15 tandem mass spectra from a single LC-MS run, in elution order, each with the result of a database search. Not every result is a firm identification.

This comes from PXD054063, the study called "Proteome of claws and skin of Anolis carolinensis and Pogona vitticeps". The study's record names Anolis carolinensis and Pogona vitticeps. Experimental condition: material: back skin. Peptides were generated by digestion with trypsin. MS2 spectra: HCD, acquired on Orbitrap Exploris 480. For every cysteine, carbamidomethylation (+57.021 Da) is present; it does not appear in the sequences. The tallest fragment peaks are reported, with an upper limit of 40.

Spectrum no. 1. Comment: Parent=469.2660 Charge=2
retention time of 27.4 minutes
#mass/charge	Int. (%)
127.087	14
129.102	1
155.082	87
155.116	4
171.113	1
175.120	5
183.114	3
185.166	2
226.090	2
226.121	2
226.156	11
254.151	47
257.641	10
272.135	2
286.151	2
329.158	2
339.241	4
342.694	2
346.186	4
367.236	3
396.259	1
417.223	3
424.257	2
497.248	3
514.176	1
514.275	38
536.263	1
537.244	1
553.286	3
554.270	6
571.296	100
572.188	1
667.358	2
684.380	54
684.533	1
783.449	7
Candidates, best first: {"(+26)-AGVIGPAGNR": "90%"}
Modifications: an acetaldehyde adduct on the N-terminus
Error: +3.6 ppm
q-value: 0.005
Species: Pogona vitticeps
Assignments: 127.087 (a2), 155.082 (b2), 171.113 (int. IG), 175.120 (y1), 226.121 (int. GPA), 226.156 (a3), 254.151 (b3), 257.641 (y5 2+), 272.135 (y2-NH3), 286.151 (y6 2+), 329.158 (y3-NH3), 339.241 (a4), 342.694 (y7 2+), 346.186 (y3), 367.236 (b4), 396.259 (a5), 417.223 (y4), 424.257 (b5), 497.248 (y5-NH3), 514.275 (y5), 554.270 (y6-NH3), 571.296 (y6), 667.358 (y7-NH3), 684.380 (y7), 783.449 (y8)

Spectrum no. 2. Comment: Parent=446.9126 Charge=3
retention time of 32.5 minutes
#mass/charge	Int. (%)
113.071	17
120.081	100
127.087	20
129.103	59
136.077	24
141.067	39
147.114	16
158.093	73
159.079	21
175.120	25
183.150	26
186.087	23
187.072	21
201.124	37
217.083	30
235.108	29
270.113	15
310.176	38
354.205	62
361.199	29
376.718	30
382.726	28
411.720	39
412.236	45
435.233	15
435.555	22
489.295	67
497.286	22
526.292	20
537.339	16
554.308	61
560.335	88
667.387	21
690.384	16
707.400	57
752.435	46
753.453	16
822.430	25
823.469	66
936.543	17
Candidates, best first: {"NATDIASQVKYK picked at isotope +1": "99%"}
Modifications: none
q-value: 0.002
Species: Pogona vitticeps
Assignments: 129.103 (y1-H2O), 136.077 (imm(Y)), 147.114 (y1), 158.093 (a2), 186.087 (b2), 310.176 (y2), 376.718 (y6 2+), 412.236 (y7 2+), 526.292 (y9 2+), 537.339 (y4), 752.435 (y6), 823.469 (y7), 936.543 (y8)

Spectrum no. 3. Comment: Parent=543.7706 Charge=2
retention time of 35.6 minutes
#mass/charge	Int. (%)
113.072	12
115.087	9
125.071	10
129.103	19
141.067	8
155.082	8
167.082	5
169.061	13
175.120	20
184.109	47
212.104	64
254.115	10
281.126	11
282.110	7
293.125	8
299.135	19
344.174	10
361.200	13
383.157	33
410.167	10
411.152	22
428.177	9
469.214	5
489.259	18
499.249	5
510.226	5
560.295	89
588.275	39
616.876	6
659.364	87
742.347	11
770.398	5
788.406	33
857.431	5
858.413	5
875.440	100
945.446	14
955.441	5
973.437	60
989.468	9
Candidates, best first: {"(+26)-ANSEVAQWR": "85%"}
Modifications: an acetaldehyde adduct on the N-terminus
Error: +1.1 ppm
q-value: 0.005
Assignments: 175.120 (y1), 184.109 (a2), 212.104 (b2), 281.126 (b3-H2O), 282.110 (b3-NH3), 299.135 (b3), 344.174 (y2-NH3), 361.200 (y2), 410.167 (b4-H2O), 411.152 (b4-NH3), 428.177 (b4), 489.259 (y3), 510.226 (b5-NH3), 560.295 (y4), 659.364 (y5), 770.398 (y6-H2O), 788.406 (y6), 857.431 (y7-H2O), 858.413 (y7-NH3), 875.440 (y7)

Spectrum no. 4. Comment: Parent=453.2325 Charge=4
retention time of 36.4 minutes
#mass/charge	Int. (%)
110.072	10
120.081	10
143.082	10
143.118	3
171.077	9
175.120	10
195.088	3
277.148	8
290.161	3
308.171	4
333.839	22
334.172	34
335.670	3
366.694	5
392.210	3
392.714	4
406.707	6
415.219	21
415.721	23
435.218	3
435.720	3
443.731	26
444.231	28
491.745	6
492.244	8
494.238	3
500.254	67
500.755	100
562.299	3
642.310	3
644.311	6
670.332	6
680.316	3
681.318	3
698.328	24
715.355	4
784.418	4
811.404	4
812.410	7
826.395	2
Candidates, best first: {"GIHGEFGLP(ox)GPAGSRGER": "40%"}
Assignments: 110.072 (imm(H)), 120.081 (imm(F)), 143.082 (int. P(ox)G-CO), 143.118 (a2), 171.077 (int. P(ox)G), 175.120 (y1), 195.088 (int. HG), 277.148 (y8 3+), 290.161 (b3-H2O), 308.171 (b3), 333.839 (y10 3+), 366.694 (y7 2+), 406.707 (y8-NH3 2+), 415.219 (y8 2+), 435.218 (y9-NH3 2+), 435.720 (y9-NH3 2+ isotope), 443.731 (y9 2+), 444.231 (y9 2+ isotope), 491.745 (y10-NH3 2+), 494.238 (b5), 500.254 (y10 2+), 644.311 (y6-NH3), 670.332 (a7), 680.316 (b7-H2O), 698.328 (b7), 715.355 (y7-NH3), 812.410 (y8-NH3)

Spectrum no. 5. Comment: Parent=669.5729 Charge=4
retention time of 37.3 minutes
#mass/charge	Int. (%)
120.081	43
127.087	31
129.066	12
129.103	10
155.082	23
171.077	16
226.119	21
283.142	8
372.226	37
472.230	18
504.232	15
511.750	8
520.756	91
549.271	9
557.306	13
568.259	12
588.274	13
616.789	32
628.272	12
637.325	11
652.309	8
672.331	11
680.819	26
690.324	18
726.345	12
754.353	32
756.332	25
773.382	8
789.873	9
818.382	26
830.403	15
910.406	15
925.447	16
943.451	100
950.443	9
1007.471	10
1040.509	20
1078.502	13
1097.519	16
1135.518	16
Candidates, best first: {"GAP(ox)GDRGEPGPAGPAGFAGPP(ox)GTDGQPGAK": "50%"}
Assignments: 120.081 (imm(F)), 127.087 (int. PG-CO), 129.066 (b2), 129.103 (y1-H2O), 155.082 (int. PG), 171.077 (int. P(ox)G), 226.119 (int. QP), 283.142 (int. GQP), 372.226 (y4), 472.230 (y10 2+), 504.232 (b11 2+), 511.750 (y11-H2O 2+), 520.756 (y11 2+), 549.271 (y12 2+), 557.306 (y6), 568.259 (b13 2+), 616.789 (b14 2+), 628.272 (int. P(ox)GDRGE), 652.309 (b15 2+), 672.331 (y7), 680.819 (b16 2+), 754.353 (b17 2+), 756.332 (b8), 773.382 (y8), 789.873 (b18 2+), 818.382 (b19 2+), 830.403 (y9), 910.406 (b10), 925.447 (y10-H2O), 943.451 (y10), 1040.509 (y11), 1078.502 (b12), 1097.519 (y12), 1135.518 (b13)

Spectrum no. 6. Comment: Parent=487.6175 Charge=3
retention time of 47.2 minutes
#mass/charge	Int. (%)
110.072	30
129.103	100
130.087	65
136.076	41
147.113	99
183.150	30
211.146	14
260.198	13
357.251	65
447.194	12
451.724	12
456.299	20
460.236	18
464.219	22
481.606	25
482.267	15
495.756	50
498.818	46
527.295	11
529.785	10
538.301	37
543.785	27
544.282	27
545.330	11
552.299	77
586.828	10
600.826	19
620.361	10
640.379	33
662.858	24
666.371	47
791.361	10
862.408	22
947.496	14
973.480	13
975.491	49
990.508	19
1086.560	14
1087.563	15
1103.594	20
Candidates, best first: {"KGYDLRADAIPIK picked at isotope +1": "99%"}
Modifications: none
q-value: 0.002
Species: Pogona vitticeps
Assignments: 129.103 (y1-H2O), 130.087 (y1-NH3), 136.076 (imm(Y)), 147.113 (y1), 183.150 (int. IP-CO), 211.146 (int. IP), 260.198 (y2), 357.251 (y3), 447.194 (b4-NH3), 451.724 (b8-NH3 2+), 460.236 (b8 2+), 464.219 (b4), 481.606 (parent-NH3 3+), 495.756 (b9 2+), 498.818 (y9 2+), 543.785 (b10-NH3 2+), 544.282 (b10-NH3 2+ isotope), 552.299 (b10 2+), 600.826 (b11 2+), 666.371 (y12 2+), 973.480 (b9-NH3), 990.508 (b9), 1086.560 (b10-NH3), 1087.563 (b10-NH3 isotope), 1103.594 (b10)

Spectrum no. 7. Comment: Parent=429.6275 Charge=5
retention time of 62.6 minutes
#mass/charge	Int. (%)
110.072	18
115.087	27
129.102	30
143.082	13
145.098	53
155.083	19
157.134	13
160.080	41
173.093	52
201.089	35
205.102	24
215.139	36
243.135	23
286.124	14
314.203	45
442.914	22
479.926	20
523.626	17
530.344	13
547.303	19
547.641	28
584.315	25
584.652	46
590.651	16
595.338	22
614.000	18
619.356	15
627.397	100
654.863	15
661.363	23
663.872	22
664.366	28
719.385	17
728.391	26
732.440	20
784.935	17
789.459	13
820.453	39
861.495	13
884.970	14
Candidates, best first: {"MTAAEALEHTWLKQRTEK picked at isotope +1": "99%"}
Modifications: none
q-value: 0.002
Species: Pogona vitticeps
Assignments: 110.072 (imm(H)), 129.102 (y1-H2O), 205.102 (a2), 286.124 (b3-H2O), 442.914 (y10 3+), 523.626 (y12 3+), 547.303 (y13 3+), 547.641 (y13 3+ isotope), 595.338 (y9 2+), 614.000 (y15 3+), 654.863 (y10-H2O 2+), 661.363 (y5), 663.872 (y10 2+), 719.385 (y11-H2O 2+), 728.391 (y11 2+), 784.935 (y12 2+), 789.459 (y6), 820.453 (y13 2+), 884.970 (y14 2+)

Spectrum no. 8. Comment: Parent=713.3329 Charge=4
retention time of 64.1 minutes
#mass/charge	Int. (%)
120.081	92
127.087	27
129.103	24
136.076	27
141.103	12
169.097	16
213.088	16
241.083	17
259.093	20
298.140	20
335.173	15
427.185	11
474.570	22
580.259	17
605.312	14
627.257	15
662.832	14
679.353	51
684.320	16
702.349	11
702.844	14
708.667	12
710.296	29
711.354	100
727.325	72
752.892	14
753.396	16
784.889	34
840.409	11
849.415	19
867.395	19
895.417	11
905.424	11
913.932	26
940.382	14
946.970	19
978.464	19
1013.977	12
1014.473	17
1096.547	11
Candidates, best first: {"(carb)-YKMNFPAEEEFPDLTKHNNHM(ox)AK": "65%", "YK(carb)MNFPAEEEFPDLTKHNNHM(ox)AK": "15%"}
The peaks do not settle the modification site.
Species: Pogona vitticeps
Assignments under the best match: 120.081 (imm(F)), 129.103 (y1-H2O), 136.076 (imm(Y)), 141.103 (int. PA-CO), 169.097 (int. PA), 213.088 (int. PD), 241.083 (int. EE-H2O), 259.093 (int. EE), 298.140 (int. PAE), 335.173 (b2), 427.185 (int. PAEE), 474.570 (y12 3+), 580.259 (b4), 605.312 (y10 2+), 662.832 (y11 2+), 679.353 (y12-CH4SO 2+), 702.349 (y12-H2O 2+), 702.844 (y12-NH3 2+), 708.667 (y18 3+), 710.296 (b5-NH3), 711.354 (y12 2+), 727.325 (b5), 752.892 (y13-CH4SO 2+), 753.396 (y13-CH4SO 2+ isotope), 784.889 (y13 2+), 840.409 (y14-H2O 2+), 849.415 (y14 2+), 867.395 (y7), 895.417 (b7), 905.424 (y15-NH3 2+), 913.932 (y15 2+), 978.464 (y16 2+), 1013.977 (y17 2+), 1014.473 (y17 2+ isotope), 1096.547 (y9)

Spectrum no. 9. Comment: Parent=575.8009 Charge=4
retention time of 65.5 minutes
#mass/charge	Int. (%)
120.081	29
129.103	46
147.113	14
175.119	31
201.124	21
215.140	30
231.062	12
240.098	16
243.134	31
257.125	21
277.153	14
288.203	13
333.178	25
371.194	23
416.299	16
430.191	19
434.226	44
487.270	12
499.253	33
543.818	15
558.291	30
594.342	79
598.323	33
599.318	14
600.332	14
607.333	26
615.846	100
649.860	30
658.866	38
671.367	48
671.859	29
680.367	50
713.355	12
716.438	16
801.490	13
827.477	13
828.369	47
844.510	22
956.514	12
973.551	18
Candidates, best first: {"LEQQVDDLEGSLEQEK(carb)KIR": "45%", "LEQQVDDLEGSLEQEK(carb)KLR": "45%"}
Leucine and isoleucine cannot be told apart here.
Assignments under the best match: 175.119 (y1), 201.124 (int. SL), 215.140 (a2), 231.062 (int. DD), 243.134 (b2), 257.125 (int. QQ), 288.203 (y2), 371.194 (b3), 416.299 (y3), 487.270 (y7 2+), 499.253 (b4), 543.818 (y8 2+), 598.323 (b5), 607.333 (y10-NH3 2+), 615.846 (y10 2+), 671.367 (y11-H2O 2+), 671.859 (y11-NH3 2+), 680.367 (y11 2+), 713.355 (b6), 716.438 (y5), 827.477 (y6-NH3), 828.369 (b7), 844.510 (y6), 956.514 (y7-NH3), 973.551 (y7)

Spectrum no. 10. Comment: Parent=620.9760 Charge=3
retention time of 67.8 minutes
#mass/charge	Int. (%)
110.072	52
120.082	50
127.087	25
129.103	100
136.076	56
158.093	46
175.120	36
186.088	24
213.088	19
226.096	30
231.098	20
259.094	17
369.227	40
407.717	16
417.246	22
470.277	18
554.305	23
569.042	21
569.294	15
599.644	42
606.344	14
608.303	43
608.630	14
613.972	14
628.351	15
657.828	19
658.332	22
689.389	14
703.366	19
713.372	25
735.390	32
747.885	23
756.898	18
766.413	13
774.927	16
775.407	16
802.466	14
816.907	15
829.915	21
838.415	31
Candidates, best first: {"NAYEESLDHLETLK(carb)R": "35%"}
Assignments: 110.072 (imm(H)), 136.076 (imm(Y)), 158.093 (a2), 175.120 (y1), 186.088 (b2), 470.277 (y7 2+), 689.389 (y5), 747.885 (y12-H2O 2+), 756.898 (y12 2+), 802.466 (y6), 829.915 (y13-NH3 2+), 838.415 (y13 2+)

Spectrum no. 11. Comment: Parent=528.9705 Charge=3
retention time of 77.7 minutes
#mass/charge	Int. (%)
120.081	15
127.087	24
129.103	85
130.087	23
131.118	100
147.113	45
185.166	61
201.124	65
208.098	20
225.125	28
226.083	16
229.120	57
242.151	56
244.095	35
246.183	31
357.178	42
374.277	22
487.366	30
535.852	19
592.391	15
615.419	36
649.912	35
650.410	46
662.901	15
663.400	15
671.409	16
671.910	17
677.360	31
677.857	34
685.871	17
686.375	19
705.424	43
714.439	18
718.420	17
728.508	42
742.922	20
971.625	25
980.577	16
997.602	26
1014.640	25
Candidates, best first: {"VLQDFGLKVFTSTK picked at isotope +2": "60%"}
Assignments: 120.081 (imm(F)), 129.103 (y1-H2O), 130.087 (y1-NH3), 147.113 (y1), 185.166 (a2), 677.360 (y12-NH3 2+), 677.857 (y12-NH3 2+ isotope), 685.871 (y12 2+), 686.375 (y12 2+ isotope), 980.577 (y9)

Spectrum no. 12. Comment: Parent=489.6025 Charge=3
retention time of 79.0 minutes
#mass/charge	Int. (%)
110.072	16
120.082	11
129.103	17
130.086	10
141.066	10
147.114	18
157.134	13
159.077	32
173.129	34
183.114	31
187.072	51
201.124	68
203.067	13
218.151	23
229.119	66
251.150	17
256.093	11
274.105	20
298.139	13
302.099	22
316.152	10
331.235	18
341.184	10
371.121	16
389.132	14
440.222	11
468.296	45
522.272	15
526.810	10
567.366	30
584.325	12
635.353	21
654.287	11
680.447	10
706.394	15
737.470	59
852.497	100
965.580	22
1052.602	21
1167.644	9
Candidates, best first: {"LDADSLN(deam)GLVHLAK": "99%"}
Modifications: deamidation on N7
Error: +5.5 ppm
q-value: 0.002
Species: Pogona vitticeps
Assignments: 110.072 (imm(H)), 129.103 (y1-H2O), 130.086 (y1-NH3), 147.114 (y1), 159.077 (int. DA-CO), 187.072 (int. DA), 201.124 (a2), 203.067 (int. DS), 218.151 (y2), 229.119 (b2), 251.150 (int. HL), 256.093 (int. ADS-H2O), 274.105 (int. ADS), 298.139 (int. DSL-H2O), 302.099 (int. DAD), 316.152 (int. DSL), 331.235 (y3), 389.132 (int. DADS), 468.296 (y4), 526.810 (y10 2+), 567.366 (y5), 584.325 (y11 2+), 680.447 (y6), 737.470 (y7), 852.497 (y8), 965.580 (y9), 1052.602 (y10), 1167.644 (y11)

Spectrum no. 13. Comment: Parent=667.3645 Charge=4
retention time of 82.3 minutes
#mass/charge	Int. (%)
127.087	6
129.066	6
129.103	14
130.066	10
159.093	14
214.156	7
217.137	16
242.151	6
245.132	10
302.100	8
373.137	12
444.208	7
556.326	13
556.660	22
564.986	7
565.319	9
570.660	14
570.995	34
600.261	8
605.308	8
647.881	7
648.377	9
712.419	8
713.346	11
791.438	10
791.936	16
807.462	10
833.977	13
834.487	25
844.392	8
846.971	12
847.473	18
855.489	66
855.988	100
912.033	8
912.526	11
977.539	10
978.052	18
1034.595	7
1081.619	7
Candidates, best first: {"AGEDVQIMIPFK(carb)GRPPPTVTWRK": "35%"}
Assignments: 129.066 (b2), 129.103 (y1-H2O), 159.093 (imm(W)), 302.100 (int. GED), 373.137 (b4), 570.660 (y14 3+), 600.261 (b6), 647.881 (y11 2+), 713.346 (b7), 844.392 (b8), 846.971 (y14-NH3 2+), 847.473 (y14-NH3 2+ isotope), 855.489 (y14 2+), 855.988 (y14 2+ isotope), 912.033 (y15 2+), 977.539 (y16 2+), 1081.619 (y9)

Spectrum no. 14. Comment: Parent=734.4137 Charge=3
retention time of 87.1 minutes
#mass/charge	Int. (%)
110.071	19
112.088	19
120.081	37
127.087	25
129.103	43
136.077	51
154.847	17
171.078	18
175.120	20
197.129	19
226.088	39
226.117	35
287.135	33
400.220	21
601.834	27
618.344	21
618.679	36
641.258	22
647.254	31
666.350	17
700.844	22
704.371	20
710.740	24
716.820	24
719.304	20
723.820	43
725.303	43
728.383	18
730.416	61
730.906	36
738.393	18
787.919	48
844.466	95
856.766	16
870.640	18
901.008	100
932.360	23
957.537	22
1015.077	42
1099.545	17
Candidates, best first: {"ATNLLLDKEPLRELFGTNR picked at isotope +1": "90%"}
Modifications: none
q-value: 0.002
Species: Pogona vitticeps
Assignments: 112.088 (imm(R-NH3)), 120.081 (imm(F)), 175.120 (y1), 287.135 (b3), 400.220 (b4), 601.834 (y10 2+), 666.350 (y11 2+), 730.416 (y12 2+), 787.919 (y13 2+), 844.466 (y14 2+), 901.008 (y15 2+), 957.537 (y16 2+)

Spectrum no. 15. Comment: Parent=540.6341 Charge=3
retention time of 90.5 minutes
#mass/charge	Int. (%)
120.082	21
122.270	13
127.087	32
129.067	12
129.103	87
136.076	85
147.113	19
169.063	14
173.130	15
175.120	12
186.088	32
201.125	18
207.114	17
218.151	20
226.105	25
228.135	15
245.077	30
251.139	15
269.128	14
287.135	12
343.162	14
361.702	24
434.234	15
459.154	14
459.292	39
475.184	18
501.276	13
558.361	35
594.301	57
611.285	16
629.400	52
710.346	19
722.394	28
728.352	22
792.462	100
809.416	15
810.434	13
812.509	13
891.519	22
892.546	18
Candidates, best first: {"GQTVDQVVYAVGALAK picked at isotope +1": "99%"}
Modifications: none
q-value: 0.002
Species: Pogona vitticeps
Assignments: 129.067 (int. GA), 129.103 (y1-H2O), 136.076 (imm(Y)), 147.113 (y1), 169.063 (b2-NH3), 186.088 (b2), 201.125 (y2-NH3), 218.151 (y2), 228.135 (int. QV), 269.128 (b3-H2O), 287.135 (b3), 343.162 (int. VDQ), 459.292 (y5), 558.361 (y6), 611.285 (b6-H2O), 629.400 (y7), 710.346 (b7-H2O), 728.352 (b7), 792.462 (y8), 809.416 (b8-H2O), 891.519 (y9)